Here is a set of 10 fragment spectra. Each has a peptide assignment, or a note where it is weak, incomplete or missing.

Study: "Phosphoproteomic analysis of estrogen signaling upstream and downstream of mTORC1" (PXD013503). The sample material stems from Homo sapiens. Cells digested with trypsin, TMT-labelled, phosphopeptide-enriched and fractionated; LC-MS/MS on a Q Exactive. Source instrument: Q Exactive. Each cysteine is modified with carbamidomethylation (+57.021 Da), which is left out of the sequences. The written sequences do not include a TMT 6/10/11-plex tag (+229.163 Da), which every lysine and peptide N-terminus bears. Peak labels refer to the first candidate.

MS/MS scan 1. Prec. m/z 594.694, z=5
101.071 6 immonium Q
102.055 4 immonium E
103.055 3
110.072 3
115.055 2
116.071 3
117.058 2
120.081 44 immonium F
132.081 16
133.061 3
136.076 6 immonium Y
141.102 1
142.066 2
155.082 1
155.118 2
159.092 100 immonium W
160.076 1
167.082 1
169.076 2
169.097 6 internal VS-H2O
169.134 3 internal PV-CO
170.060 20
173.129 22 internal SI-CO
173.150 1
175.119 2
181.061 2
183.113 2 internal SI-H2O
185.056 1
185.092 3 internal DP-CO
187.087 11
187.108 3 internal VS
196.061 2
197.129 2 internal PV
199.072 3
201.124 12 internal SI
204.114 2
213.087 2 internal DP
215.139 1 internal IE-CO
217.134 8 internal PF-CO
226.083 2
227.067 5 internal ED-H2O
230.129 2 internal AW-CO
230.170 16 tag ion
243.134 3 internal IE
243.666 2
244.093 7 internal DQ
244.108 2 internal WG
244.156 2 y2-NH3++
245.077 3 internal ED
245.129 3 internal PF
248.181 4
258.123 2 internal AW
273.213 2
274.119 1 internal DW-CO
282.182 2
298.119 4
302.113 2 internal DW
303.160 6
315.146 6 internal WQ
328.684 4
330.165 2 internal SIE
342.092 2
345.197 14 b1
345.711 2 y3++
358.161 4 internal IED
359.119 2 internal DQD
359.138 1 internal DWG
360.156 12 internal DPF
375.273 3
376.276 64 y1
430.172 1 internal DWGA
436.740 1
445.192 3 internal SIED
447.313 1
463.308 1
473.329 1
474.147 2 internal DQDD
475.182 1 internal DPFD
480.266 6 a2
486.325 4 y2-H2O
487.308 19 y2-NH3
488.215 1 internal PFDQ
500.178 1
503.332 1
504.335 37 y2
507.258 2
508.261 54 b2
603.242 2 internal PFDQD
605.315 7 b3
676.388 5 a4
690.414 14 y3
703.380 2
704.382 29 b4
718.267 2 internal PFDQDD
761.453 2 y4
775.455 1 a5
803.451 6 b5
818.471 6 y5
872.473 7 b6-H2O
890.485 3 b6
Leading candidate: DYPVVSIEDPFDQDDWGAWQK selected as M+1 [confident]
Formula: C131[13C]8H196N28[15N]2O42; Intensity explained: 82%; Observed mass: 2968.434 Da (M+1 peak)

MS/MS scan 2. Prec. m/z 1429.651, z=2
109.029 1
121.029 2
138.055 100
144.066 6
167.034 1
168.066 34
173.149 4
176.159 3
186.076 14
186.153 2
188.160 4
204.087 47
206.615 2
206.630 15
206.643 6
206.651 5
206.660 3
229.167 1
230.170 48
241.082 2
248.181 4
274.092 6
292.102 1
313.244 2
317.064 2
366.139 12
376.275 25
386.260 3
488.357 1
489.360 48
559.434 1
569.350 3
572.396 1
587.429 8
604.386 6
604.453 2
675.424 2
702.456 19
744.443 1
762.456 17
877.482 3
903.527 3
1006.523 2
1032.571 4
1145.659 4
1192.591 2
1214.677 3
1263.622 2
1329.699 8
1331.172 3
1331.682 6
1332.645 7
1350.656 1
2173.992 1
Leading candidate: no peptide assigned
Observed mass: 2857.287 Da

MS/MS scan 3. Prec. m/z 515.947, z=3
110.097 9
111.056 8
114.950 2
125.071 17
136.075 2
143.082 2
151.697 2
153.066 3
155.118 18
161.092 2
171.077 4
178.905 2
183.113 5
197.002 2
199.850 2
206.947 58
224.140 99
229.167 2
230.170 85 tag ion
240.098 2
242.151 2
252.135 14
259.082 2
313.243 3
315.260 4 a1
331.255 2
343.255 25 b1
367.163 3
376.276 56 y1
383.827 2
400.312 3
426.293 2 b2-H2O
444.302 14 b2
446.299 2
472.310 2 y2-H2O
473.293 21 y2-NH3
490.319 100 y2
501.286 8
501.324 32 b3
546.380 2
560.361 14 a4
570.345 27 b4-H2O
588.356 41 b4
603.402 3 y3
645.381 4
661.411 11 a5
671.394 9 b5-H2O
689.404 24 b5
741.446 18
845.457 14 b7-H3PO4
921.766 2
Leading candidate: LTGSTSS[Phospho]LNK [tentative] / LTGSTS[Phospho]SLNK [tentative]
Observed mass: 1544.819 Da

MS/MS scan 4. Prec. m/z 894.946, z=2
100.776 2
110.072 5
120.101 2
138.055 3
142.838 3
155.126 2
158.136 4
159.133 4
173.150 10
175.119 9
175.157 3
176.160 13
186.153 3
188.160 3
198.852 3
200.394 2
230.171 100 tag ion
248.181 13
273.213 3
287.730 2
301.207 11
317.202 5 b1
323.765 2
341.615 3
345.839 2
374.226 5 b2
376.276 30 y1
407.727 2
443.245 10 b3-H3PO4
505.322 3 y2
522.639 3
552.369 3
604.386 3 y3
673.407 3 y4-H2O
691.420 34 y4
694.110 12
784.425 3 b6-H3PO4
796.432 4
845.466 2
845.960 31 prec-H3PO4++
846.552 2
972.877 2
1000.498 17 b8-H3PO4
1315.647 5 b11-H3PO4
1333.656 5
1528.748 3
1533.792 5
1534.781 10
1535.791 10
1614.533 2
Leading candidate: SGS[Phospho]QGRTDSVEK [fairly confident]
Formula: C64[13C]8H124N19[15N]2O29P; Intensity explained: 59%; Observed mass: 1787.877 Da

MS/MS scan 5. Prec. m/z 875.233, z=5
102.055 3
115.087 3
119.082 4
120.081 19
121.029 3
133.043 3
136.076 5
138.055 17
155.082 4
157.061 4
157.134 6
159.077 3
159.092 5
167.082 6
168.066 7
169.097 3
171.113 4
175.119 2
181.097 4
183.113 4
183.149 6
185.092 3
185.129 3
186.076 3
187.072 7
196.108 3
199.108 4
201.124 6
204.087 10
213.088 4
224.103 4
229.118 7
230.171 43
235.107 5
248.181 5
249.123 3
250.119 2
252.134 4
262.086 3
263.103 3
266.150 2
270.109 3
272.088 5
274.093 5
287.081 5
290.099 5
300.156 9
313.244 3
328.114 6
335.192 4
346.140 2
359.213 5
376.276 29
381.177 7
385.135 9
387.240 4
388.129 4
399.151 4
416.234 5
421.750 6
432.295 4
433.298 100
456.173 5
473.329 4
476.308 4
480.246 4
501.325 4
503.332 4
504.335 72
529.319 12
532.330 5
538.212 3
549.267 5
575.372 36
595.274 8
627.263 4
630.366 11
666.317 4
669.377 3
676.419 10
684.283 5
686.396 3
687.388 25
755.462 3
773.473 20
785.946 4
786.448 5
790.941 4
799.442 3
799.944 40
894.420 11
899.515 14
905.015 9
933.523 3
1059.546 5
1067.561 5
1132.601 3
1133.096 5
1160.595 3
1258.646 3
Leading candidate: no reliable match
Observed mass: 4371.129 Da

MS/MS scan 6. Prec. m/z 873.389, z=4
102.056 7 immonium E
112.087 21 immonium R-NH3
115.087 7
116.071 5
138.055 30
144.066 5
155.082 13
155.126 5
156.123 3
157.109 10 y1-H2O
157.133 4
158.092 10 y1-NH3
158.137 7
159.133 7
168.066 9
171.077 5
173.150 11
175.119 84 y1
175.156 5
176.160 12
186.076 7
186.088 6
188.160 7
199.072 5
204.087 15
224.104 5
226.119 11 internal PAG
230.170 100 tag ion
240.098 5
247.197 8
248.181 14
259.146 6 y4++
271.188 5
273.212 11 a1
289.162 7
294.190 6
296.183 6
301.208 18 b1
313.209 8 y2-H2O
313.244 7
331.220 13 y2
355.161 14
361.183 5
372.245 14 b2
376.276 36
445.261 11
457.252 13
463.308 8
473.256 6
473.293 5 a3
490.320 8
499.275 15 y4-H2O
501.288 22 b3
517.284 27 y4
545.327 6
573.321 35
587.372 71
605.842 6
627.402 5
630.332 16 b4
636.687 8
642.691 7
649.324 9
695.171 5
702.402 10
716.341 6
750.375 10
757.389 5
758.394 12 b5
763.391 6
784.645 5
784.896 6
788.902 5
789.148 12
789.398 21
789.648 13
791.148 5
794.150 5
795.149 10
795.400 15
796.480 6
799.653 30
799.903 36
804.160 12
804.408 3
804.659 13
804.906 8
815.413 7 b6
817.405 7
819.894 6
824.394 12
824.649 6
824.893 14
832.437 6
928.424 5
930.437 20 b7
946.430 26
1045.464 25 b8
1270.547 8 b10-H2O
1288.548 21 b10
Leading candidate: AAEEQGDDQDS[Phospho]EKS[Phospho]KPAGS[Phospho]DGERR selected as M+1 [confident]
Formula: C123[13C]12H223N37[15N]3O61P3; Intensity explained: 38%; Observed mass: 3489.527 Da (M+1 peak)

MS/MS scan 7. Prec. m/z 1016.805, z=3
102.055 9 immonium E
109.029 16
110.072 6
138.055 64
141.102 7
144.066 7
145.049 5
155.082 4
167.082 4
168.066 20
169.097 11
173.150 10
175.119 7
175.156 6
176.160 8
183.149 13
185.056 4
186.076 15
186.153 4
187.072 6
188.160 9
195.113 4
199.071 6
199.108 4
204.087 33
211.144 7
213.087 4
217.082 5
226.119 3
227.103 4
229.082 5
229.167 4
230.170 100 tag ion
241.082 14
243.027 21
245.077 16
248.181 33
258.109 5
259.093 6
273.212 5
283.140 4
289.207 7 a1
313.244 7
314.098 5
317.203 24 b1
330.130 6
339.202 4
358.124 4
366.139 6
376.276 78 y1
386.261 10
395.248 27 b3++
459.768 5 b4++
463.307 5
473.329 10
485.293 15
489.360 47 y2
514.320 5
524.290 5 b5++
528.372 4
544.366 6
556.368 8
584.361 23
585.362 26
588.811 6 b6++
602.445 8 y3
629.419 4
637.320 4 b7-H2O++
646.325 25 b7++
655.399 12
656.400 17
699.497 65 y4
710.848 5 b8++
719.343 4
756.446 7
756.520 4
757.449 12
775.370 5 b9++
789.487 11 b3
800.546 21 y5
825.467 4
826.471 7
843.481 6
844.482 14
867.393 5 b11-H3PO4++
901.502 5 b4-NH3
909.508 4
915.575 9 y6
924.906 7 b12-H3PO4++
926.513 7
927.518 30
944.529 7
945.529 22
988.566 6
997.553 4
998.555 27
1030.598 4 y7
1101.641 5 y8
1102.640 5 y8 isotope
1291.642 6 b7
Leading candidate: SKDEEEDEES[Phospho]DDADDTPILK selected as M+1 [confident]
Formula: C115[13C]12H203N25[15N]3O55P; Intensity explained: 40%; Observed mass: 3047.393 Da (M+1 peak)

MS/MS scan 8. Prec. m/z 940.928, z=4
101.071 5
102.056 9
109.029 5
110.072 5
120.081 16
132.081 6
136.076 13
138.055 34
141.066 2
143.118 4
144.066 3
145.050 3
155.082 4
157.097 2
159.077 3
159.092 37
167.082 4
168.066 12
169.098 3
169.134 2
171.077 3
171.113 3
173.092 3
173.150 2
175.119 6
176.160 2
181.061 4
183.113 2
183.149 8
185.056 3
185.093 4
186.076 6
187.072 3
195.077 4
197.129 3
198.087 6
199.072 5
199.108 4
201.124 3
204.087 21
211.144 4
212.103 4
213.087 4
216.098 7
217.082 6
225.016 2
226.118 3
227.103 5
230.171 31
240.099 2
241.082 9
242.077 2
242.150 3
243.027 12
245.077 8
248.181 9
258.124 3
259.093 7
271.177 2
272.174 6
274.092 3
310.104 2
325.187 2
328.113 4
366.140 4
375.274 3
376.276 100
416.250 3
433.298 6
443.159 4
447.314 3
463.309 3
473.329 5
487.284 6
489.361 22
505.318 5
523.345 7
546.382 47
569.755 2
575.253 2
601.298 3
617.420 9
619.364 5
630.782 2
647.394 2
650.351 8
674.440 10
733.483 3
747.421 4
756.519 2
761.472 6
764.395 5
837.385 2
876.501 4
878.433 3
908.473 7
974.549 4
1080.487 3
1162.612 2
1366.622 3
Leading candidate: not identified
Observed mass: 3759.683 Da

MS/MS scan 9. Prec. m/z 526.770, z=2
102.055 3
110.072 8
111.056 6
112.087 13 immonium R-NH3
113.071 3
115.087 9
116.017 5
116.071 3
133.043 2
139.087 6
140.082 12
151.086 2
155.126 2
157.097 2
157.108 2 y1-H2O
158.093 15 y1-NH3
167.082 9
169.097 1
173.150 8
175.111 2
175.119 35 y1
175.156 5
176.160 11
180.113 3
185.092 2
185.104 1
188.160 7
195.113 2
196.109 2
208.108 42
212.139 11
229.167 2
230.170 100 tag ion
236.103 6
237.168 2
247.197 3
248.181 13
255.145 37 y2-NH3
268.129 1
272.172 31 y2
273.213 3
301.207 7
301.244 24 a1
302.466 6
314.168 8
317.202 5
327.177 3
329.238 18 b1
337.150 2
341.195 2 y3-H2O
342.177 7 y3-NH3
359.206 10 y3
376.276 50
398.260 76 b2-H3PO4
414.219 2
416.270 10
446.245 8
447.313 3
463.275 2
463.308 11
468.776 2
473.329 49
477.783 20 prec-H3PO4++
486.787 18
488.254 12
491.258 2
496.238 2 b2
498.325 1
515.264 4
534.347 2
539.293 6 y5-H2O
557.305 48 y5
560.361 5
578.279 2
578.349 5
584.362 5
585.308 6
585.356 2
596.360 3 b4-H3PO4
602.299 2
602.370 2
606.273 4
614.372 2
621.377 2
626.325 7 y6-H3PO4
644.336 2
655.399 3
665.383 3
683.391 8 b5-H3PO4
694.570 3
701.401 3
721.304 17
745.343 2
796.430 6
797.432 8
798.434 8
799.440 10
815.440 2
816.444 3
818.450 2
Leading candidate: VS[Phospho]PTSPR [confident]
Formula: C39[13C]4H75N11[15N]O16P; Intensity explained: 48%; Observed mass: 1051.525 Da

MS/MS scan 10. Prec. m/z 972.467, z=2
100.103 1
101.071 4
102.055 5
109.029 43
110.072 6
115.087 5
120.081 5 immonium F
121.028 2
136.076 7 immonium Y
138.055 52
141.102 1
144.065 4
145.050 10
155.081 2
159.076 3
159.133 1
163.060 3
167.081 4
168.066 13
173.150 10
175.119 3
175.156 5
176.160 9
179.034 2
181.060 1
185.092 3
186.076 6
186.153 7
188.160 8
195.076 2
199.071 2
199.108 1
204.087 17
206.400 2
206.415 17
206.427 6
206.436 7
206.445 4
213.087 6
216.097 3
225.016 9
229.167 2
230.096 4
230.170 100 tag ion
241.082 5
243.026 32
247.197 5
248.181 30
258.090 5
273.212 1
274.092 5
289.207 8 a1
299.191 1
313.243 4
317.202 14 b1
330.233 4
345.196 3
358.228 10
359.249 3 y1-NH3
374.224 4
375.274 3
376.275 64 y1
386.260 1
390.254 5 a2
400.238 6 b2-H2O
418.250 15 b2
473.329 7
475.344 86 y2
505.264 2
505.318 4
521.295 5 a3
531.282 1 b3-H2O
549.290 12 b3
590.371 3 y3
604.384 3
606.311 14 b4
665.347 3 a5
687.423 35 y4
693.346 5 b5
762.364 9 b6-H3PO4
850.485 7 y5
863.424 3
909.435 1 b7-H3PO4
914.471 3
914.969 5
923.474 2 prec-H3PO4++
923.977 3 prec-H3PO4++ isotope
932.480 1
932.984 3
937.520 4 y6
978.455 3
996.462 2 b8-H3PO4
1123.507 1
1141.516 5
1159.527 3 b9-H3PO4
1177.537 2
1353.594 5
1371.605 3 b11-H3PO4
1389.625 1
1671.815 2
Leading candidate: STMGSS[Phospho]FSYPDVK [fairly confident] / STMGS[Phospho]SFSYPDVK [doubtful]
Formula: C77[13C]8H133N16[15N]2O29PS; Intensity explained: 48%; Observed mass: 1942.919 Da